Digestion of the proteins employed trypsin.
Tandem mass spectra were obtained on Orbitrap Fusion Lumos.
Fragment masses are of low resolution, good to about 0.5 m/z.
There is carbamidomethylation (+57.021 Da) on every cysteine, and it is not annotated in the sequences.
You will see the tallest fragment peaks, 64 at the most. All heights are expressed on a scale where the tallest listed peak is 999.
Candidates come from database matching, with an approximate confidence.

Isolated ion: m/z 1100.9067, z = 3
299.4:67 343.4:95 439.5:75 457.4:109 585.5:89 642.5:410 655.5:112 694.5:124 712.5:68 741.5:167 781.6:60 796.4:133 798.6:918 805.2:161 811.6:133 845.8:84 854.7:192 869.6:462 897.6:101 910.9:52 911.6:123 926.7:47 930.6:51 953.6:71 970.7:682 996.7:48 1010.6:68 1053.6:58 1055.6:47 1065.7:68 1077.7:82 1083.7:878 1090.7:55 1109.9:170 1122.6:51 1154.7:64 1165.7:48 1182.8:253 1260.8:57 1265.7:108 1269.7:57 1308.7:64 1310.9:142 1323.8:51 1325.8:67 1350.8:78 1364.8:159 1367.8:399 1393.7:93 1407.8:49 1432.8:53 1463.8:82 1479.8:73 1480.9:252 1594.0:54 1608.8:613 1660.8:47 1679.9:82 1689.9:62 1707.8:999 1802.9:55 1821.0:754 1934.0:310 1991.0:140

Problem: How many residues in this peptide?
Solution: The peptide has 32 residues.

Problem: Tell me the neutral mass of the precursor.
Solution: From (m/z − 1.00728) × 3 we get 3299.698 Da.

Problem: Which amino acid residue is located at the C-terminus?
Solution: Arginine (R)

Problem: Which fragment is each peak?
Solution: 343.4: y(3) +PAR; 457.4: y(4) +N; 585.5: y(5) +Q; 642.5: y(6) +G; 741.5: y(7) +V; 798.6: y(8) +G; 869.6: y(9) +A; 970.7: y(10) +T; 1083.7: y(11) +L; 1182.8: y(12) +V; 1310.9: y(13) +Q; 1367.8: y(14) +G; 1480.9: y(15) +L; 1594.0: y(16) +I; 1323.8: y(26) 2+; 655.5: b(6); 712.5: b(7) +G; 811.6: b(8) +V; 1265.7: b(12); 1364.8: b(13) +V; 1479.8: b(14) +D; 1608.8: b(15) +E; 805.2: b(15) 2+; 1707.8: b(16) +V; 854.7: b(16) 2+; 1821.0: b(17) +I; 1934.0: b(18) +L; 1991.0: b(19) +G; 1109.9: b(21) 2+ +QV; 781.6: y(8)-NH3; 953.6: y(10)-NH3; 1065.7: y(11)-H2O; 1165.7: y(12)-NH3; 1350.8: y(14)-NH3; 1463.8: y(15)-NH3; 694.5: b(7)-H2O; 1689.9: b(16)-H2O; 845.8: b(16)-H2O 2+; 1802.9: b(17)-H2O; 1679.9: a(16)

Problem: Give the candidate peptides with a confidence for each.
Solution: [Gln->pyro-Glu]-QLLTDTGVTSEHVDEVILGQVLTAGVGQNPAR
Chance of being right: 99%
Next best: none

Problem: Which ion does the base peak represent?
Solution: The annotation at m/z 1707.8 is b(16), which stands for the first 16 residues (QLLTDTGVTSEHVDEV), charge 1+.

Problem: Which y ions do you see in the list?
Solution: y3, y4, y5, y6, y7, y8, y9, y10, y11, y12, y13, y14, y15, y16 and y26.

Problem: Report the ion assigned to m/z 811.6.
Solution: The ion observed at m/z 811.6 is b(8). It represents the first 8 residues (QLLTDTGV), charge 1+.